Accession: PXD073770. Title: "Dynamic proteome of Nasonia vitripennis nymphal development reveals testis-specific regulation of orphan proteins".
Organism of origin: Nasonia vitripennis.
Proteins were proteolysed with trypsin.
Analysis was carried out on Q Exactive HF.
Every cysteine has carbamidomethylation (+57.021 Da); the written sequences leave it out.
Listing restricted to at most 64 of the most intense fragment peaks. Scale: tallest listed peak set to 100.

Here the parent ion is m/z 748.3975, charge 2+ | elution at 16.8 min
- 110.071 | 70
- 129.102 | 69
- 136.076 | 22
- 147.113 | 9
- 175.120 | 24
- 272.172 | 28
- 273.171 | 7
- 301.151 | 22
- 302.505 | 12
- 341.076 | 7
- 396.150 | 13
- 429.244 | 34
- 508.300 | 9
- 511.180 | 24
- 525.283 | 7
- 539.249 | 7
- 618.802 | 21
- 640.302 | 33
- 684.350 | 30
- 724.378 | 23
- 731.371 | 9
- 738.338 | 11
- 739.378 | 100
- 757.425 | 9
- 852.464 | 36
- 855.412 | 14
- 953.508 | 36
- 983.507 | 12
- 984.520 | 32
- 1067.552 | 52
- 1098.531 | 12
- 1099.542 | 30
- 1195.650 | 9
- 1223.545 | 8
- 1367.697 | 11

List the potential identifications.
KGDKNTIVTSYNR, almost certain, 99%

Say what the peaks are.
175.120 = y(1); 539.249 = y(4); 640.302 = y(5); 739.378 = y(6); 852.464 = y(7); 953.508 = y(8); 1067.552 = y(9); 1195.650 = y(10); 1367.697 = y(12); 684.350 = y(12)++; 301.151 = b(3); 429.244 = b(4); 757.425 = b(7); 525.283 = b(5)-H2O; 136.076 = Imm-Y